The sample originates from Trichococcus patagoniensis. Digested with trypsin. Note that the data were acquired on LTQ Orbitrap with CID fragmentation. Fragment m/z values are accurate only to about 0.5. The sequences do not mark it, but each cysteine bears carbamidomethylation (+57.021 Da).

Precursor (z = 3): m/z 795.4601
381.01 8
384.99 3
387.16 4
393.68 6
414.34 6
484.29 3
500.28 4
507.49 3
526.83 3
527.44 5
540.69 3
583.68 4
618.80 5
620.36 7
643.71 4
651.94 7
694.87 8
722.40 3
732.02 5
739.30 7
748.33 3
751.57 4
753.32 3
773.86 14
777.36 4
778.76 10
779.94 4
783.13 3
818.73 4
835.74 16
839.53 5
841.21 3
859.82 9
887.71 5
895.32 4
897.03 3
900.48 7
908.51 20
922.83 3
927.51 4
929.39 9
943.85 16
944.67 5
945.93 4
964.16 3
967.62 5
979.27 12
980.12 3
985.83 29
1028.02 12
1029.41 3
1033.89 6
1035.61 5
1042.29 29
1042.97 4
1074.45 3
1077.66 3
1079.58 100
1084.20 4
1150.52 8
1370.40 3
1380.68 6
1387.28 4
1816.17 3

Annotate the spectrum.
414.34 -> y4+, 527.44 -> y5+, 722.40 -> y7-H2O+, 777.36 -> b8-H2O+, 859.82 -> y15++, 908.51 -> y16++, 929.39 -> b17++, 943.85 -> y17++, 979.27 -> y18++, 985.83 -> b18++, 1028.02 -> y19-NH3++, 1042.29 -> b19++, 1079.58 -> y20++, 1380.68 -> b13+, 1816.17 -> y16+

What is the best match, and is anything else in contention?
IISIAAPESQLEKTYNVIIPGK (secure)